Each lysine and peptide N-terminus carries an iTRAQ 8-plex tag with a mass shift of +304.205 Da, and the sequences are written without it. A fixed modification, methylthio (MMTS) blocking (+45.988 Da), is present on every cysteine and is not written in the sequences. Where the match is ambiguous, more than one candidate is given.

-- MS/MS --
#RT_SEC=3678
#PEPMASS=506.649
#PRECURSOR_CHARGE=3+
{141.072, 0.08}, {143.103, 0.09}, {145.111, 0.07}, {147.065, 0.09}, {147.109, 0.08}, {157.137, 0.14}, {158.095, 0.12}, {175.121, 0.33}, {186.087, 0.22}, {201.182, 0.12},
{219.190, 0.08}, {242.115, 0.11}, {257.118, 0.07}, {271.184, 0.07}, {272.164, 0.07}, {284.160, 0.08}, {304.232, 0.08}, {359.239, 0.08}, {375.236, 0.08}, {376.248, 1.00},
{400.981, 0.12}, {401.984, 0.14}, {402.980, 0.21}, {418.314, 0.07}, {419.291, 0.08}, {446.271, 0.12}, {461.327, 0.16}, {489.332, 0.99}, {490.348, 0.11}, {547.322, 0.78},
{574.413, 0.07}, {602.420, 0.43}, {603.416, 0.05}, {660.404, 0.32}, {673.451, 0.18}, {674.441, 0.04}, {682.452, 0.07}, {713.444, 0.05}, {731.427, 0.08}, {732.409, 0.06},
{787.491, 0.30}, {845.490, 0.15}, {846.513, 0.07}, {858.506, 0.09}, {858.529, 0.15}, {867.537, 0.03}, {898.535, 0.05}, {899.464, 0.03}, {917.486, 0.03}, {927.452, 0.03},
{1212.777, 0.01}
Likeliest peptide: ALLANALTSALR
Est. probability: 99%
Other candidates: -
Chemical formula: C60[13C]7H120N19[15N]O19 | Calculated monoisotopic mass: 1516.9244 Da | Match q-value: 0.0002 | Taxon: Homo sapiens | Precursor neutral mass: 1516.925 Da | Order taken from the database: A10-L11
Assigned peaks:
y1-NH3	158.095
y1	175.121
AN internal	186.087
y3	359.239
b1	376.248
y4	446.271
b2	489.332
y5	547.322
a3	574.413
b3	602.420
y6	660.404
b4	673.451
y7-H2O	713.444
y7	731.427
b5	787.491
y8	845.490
b6	858.529

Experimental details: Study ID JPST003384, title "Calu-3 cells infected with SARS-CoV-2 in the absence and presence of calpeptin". Sample organism: Homo sapiens. Experimental condition: strain: Calu-3; material: cells. Proteolysis was carried out with trypsin. Source instrument: TripleTOF 5600.